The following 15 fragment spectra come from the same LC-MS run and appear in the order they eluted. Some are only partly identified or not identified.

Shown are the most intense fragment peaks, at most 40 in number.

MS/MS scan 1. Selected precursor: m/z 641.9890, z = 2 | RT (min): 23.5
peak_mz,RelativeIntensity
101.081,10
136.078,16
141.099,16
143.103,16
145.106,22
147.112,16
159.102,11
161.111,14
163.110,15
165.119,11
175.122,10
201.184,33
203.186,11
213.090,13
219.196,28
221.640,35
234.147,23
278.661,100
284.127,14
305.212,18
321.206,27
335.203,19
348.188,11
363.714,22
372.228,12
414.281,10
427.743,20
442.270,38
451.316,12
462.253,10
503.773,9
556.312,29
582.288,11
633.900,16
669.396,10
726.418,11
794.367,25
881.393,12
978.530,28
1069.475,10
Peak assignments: -
First choice: unassigned
Measured neutral mass: 1281.963 Da

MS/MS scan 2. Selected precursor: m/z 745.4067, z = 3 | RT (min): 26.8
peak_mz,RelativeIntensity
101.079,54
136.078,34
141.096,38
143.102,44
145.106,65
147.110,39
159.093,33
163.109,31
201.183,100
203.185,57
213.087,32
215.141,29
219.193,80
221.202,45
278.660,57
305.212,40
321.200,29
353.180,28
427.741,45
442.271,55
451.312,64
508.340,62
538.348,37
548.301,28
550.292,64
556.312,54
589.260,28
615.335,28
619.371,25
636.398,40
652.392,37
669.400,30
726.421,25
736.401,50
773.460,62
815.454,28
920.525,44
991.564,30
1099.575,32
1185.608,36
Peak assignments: -
First choice: unknown
Measured neutral mass: 2233.198 Da

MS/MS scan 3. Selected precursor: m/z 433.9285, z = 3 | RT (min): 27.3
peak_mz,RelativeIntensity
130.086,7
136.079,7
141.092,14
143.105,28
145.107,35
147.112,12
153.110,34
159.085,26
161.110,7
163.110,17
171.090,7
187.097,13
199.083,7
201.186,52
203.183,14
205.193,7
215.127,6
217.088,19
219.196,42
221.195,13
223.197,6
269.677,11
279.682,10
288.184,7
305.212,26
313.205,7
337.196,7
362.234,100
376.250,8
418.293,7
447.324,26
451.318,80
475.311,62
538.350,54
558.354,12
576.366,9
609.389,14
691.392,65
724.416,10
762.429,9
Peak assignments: y1 at 451.318; y2 at 538.350; y2 2+ at 269.677; y3 at 609.389; y4 at 724.416; b1 at 362.234; b3 at 576.366; b4 at 691.392; b5 at 762.429; b3-H2O at 558.354; a2 at 447.324; tag ion at 305.212
First choice: (+304.21)-GLTDASK(+304.21)
Estimated probability: 0.95
Other candidates: -
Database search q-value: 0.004 | Measured neutral mass: 1298.764 Da

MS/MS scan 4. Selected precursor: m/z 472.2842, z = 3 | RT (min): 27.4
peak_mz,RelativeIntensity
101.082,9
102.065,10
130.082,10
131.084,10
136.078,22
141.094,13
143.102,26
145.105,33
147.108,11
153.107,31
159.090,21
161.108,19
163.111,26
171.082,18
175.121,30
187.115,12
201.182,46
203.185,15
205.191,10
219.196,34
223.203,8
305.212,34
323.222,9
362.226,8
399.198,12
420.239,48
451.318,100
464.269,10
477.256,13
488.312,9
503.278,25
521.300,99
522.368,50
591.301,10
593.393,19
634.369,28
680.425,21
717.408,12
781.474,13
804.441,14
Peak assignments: y1 at 451.318; y3 at 593.393; y4 at 680.425; y5 at 781.474; b1 at 420.239; b3 at 634.369; b2-H2O at 503.278; b4-H2O at 717.408; b5-H2O at 804.441; tag ion at 305.212
First choice: (+304.21)-DTITSAAK(+304.21)
Estimated probability: 0.99
Other candidates: -
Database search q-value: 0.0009 | Measured neutral mass: 1413.831 Da

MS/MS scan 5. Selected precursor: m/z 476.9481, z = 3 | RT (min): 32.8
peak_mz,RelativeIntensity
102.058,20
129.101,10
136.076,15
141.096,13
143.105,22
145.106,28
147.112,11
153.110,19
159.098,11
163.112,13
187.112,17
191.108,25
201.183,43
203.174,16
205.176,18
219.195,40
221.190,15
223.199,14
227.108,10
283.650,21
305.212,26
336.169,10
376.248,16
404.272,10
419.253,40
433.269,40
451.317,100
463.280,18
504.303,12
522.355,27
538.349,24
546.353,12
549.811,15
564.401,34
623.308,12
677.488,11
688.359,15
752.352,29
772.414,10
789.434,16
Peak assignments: y1 at 451.317; y2 at 564.401; y3 at 677.488; b1 at 419.253; b3 at 623.308; b4 at 752.352; b4-CH4SO at 688.359; tag ion at 305.212
First choice: (+304.21)-NM(+15.99)GEILK(+304.21)
Estimated probability: 0.80
Other candidates: something unlisted - 0.20
Measured neutral mass: 1427.822 Da

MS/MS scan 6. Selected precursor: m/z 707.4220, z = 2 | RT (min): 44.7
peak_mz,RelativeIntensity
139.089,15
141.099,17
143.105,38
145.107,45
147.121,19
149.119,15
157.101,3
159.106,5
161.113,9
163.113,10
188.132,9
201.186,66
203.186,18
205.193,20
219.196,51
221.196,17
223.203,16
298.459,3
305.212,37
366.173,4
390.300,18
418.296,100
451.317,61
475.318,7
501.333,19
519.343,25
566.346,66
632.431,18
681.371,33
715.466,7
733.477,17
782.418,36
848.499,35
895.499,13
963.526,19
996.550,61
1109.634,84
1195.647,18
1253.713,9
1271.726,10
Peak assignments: y1 at 451.317; y2 at 566.346; y3 at 681.371; y5 at 895.499; y6 at 996.550; b1 at 418.296; b2 at 519.343; b4 at 733.477; b5 at 848.499; b6 at 963.526; b2-H2O at 501.333; b4-H2O at 715.466; a1 at 390.300; tag ion at 305.212
First choice: (+304.21)-LTTLDDK(+304.21)
Estimated probability: 0.70
Other candidates: (+304.21)-LTLTDDK(+304.21) - 0.10; something unlisted - 0.20
These differ by one swap of neighbours.
Measured neutral mass: 1412.829 Da

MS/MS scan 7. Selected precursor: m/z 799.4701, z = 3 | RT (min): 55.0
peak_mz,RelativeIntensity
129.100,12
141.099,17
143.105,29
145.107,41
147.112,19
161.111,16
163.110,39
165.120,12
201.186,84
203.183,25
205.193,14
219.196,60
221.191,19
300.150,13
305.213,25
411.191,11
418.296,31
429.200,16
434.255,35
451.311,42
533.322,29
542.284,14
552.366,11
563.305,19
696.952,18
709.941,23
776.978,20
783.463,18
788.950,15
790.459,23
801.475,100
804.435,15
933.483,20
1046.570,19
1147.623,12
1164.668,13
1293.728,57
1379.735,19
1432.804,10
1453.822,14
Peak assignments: -
First choice: unidentified
Measured neutral mass: 2395.388 Da

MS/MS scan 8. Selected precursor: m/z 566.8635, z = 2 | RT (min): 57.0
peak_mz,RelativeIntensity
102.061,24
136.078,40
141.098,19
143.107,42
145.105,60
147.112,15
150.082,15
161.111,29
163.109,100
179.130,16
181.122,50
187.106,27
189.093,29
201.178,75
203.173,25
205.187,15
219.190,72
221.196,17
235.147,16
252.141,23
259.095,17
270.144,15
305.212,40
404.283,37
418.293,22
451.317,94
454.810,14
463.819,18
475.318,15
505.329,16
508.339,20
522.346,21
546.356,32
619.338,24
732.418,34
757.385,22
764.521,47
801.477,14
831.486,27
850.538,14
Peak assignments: -
First choice: no peptide assigned
Measured neutral mass: 1131.712 Da

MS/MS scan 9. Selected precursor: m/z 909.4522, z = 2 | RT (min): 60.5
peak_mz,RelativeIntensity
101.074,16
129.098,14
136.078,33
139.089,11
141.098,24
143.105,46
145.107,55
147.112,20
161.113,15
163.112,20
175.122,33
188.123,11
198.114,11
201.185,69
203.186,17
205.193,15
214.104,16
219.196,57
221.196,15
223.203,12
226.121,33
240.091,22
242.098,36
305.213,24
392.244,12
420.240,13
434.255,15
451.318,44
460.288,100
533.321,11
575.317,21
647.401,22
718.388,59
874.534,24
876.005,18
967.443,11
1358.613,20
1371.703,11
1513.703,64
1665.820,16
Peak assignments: -
First choice: no confident match
Measured neutral mass: 1816.890 Da

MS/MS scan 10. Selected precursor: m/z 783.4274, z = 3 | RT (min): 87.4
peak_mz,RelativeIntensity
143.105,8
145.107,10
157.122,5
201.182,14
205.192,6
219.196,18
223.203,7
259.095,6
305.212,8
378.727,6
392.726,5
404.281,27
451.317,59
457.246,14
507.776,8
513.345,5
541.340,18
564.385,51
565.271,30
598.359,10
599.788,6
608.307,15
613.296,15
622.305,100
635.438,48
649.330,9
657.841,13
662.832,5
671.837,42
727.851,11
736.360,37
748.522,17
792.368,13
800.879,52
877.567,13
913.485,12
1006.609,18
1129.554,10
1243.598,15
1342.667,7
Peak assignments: y1 at 451.317; y3 at 635.438; y4 at 748.522; y5 at 877.567; y6 at 1006.609; b1 at 404.281; b2 at 541.340; b3 at 598.359; b4 2+ at 392.726; b5 at 913.485; b5 2+ at 457.246; b7 at 1129.554; b8 at 1243.598; b8 2+ at 622.305; b9 at 1342.667; b9 2+ at 671.837; b10 2+ at 736.360; b11 2+ at 800.879; b8-H2O 2+ at 613.296; b9-H2O 2+ at 662.832; b10-NH3 2+ at 727.851; b11-NH3 2+ at 792.368; a2 at 513.345; tag ion at 305.212
First choice: (+304.21)-VHGWETDNVEEIAIK(+304.21)
Estimated probability: 0.90
Other candidates: (+304.21)-VHGWETDNVEEIALK(+304.21) - 0.10
Mass alone cannot separate the I and L versions.
Measured neutral mass: 2347.260 Da

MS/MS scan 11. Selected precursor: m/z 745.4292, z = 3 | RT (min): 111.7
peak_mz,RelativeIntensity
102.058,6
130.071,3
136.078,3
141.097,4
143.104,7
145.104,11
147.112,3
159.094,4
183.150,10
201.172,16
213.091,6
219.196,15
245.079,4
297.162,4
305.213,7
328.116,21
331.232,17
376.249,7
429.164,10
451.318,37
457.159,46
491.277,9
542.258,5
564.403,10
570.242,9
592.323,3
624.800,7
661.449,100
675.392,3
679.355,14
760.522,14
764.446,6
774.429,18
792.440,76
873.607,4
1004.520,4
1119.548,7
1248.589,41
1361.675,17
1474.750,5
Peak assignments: y1 at 451.318; y2 at 564.403; y3 at 661.449; y3 2+ at 331.232; y4 at 760.522; y5 at 873.607; b1 at 376.249; b2 at 491.277; b3 at 592.323; b4 at 679.355; b5 at 792.440; b7 at 1004.520; b8 at 1119.548; b9 at 1248.589; b10 at 1361.675; b11 at 1474.750; b5-H2O at 774.429; a5 at 764.446; internal DE at 245.079; internal PDD at 328.116; internal PDDE at 457.159; internal PDDEL at 570.242; tag ion at 305.213
First choice: (+304.21)-ADTSIPDDELLVPLK(+304.21)
Estimated probability: 0.99
Other candidates: -
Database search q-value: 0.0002 | Measured neutral mass: 2233.266 Da

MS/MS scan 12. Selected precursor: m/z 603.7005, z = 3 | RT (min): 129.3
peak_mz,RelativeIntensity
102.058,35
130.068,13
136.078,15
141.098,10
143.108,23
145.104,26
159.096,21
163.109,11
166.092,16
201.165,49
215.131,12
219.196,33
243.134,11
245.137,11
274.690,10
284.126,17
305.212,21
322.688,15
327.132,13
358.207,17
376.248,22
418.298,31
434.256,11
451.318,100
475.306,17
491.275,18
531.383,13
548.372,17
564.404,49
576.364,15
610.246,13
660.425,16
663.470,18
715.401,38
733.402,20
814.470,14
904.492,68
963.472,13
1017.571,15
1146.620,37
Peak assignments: y1 at 451.318; y2 at 564.404; y3 at 663.470; b1 at 418.298; b2 at 531.383; b3 at 660.425; b5 at 904.492; b6 at 1017.571; b7 at 1146.620; tag ion at 305.212
First choice: (+304.21)-LLEEDLEVLK(+304.21)
Estimated probability: 0.99
Other candidates: -
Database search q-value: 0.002 | Measured neutral mass: 1808.080 Da

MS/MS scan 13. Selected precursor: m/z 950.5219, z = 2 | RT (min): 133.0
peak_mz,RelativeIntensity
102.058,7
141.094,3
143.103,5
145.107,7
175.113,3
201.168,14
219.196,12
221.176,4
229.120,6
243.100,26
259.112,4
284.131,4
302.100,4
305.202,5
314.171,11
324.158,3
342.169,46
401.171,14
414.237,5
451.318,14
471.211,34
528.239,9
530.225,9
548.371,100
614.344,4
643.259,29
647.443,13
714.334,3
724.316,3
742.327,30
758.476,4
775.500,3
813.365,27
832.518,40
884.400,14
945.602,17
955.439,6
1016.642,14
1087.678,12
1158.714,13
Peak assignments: y1 at 451.318; y2 at 548.371; y3 at 647.443; y4 at 775.500; y5 at 832.518; y6 at 945.602; y7 at 1016.642; y8 at 1087.678; y9 at 1158.714; b2 at 243.100; b3 at 342.169; b4 at 471.211; b5 at 528.239; b6 at 643.259; b7 at 742.327; b8 at 813.365; b9 at 884.400; b10 at 955.439; y4-NH3 at 758.476; b3-H2O at 324.158; b7-H2O at 724.316; a3 at 314.171; a7 at 714.334; internal EV at 229.120; internal EGD at 302.100; internal VEGD at 401.171
First choice: (+42.01)-AEVEGDVAAAIGQVPK(+304.21)
Estimated probability: 0.99
Other candidates: -
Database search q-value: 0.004 | Measured neutral mass: 1899.029 Da

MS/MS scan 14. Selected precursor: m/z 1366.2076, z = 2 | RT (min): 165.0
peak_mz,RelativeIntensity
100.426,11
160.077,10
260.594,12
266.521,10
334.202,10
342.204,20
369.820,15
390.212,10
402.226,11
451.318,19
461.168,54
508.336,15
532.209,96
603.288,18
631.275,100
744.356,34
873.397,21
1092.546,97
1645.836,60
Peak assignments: -
First choice: not identified
Measured neutral mass: 2730.401 Da

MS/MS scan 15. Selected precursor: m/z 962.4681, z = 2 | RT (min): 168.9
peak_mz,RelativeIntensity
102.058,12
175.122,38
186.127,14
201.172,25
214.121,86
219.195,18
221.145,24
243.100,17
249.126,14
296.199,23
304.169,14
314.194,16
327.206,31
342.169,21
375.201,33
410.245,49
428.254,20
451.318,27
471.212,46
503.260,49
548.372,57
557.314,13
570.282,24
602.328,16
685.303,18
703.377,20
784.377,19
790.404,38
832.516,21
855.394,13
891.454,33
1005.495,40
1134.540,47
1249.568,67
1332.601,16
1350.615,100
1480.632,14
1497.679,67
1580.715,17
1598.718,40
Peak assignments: -
First choice: unassigned
Measured neutral mass: 1922.922 Da

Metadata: Organisms in this study: Lupinus albus and Lupinus mutabilis. The study asks how sugar starvation and asparagine feeding change the proteome of lupin embryonic axes, with a focus on lipid breakdown, peroxisomes and autophagy. Embryonic axes of white lupin and Andean lupin were isolated from imbibed seeds and cultured for 96 h in the dark on Heller medium with or without 60 mM sucrose, each with or without 35 mM asparagine. Proteins were compared by multiplexed iTRAQ labelling in three independent experiments. The digestion used trypsin. Note that the instrument was Q Exactive.